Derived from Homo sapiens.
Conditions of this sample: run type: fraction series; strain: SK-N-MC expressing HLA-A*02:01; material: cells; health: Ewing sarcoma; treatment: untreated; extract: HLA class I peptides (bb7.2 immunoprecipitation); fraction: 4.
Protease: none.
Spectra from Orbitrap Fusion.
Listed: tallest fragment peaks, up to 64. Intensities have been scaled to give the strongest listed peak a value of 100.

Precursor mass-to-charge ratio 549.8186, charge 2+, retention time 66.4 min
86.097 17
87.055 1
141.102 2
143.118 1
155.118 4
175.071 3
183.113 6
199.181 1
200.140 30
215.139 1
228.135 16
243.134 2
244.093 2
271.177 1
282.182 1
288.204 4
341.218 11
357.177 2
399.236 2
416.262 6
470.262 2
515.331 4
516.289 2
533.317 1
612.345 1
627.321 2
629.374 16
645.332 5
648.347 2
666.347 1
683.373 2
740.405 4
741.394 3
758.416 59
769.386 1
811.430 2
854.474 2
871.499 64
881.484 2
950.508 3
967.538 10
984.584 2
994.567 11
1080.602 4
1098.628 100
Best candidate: NLIENVQRL [firm, 99%]
Modifications: none
Chemical formula: C47H83N15O15
Precursor error: +3.0 ppm
Share of listed intensity explained: 88%
Order taken from the database: none
Explained peaks:
86.097 17 Imm-L/I
87.055 1 a1
141.102 2 unknown
143.118 1 unknown
155.118 4 unknown
175.071 3 unknown
183.113 6 unknown
199.181 1 unknown
200.140 30 a2
215.139 1 int. IE-CO
228.135 16 b2
243.134 2 int. IE
244.093 2 int. EN
271.177 1 y2-NH3
282.182 1 unknown
288.204 4 y2
341.218 11 b3
357.177 2 int. IEN
399.236 2 y3-NH3
416.262 6 y3
470.262 2 b4
515.331 4 y4
516.289 2 unknown
533.317 1 unknown
612.345 1 y5-NH3
627.321 2 unknown
629.374 16 y5
645.332 5 unknown
648.347 2 unknown
666.347 1 b6-NH3
683.373 2 b6
740.405 4 y6-H2O
741.394 3 y6-NH3
758.416 59 y6
769.386 1 unknown
811.430 2 b7
854.474 2 y7-NH3
871.499 64 y7
881.484 2 unknown
950.508 3 b8-NH3
967.538 10 b8
984.584 2 y8
994.567 11 unknown
1080.602 4 unknown
1098.628 100 p